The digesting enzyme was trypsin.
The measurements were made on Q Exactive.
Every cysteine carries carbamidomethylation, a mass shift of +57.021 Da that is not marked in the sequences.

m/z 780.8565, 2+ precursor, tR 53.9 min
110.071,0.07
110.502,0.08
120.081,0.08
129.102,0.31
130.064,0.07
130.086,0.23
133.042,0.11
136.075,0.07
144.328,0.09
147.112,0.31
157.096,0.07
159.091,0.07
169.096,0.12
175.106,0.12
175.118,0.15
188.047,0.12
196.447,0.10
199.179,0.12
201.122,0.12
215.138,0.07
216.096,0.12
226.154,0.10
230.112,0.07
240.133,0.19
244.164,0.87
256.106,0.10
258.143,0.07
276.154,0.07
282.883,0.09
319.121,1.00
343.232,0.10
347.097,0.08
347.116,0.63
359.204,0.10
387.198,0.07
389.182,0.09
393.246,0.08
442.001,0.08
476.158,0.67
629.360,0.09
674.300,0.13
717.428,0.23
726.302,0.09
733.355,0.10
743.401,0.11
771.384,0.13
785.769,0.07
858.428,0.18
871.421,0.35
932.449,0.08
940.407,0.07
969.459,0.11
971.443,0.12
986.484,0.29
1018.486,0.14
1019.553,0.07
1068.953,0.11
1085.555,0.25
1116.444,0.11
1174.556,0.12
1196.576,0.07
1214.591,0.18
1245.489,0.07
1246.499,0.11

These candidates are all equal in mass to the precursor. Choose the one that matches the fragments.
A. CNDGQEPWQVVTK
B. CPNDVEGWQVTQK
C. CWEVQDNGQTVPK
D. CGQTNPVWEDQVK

C, sequence CWEVQDNGQTVPK. Matching the b and y ions to the spectrum gives 1 for A, 1 for B, 11 for C and 1 for D.

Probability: 99%
Explained peaks:
y1-H2O 129.102
y1-NH3 130.086
a1 133.042
y1 147.112
imm(W) 159.091
int(TV) 201.122
y2-H2O 226.154
int(QT) 230.112
y2 244.164
a2 319.121
y3 343.232
b2 347.116
b3 476.158
y6 629.360
y7 743.401
y8 858.428
y9-NH3 969.459
y9 986.484
y10 1085.555
y11-H2O 1196.576
y11 1214.591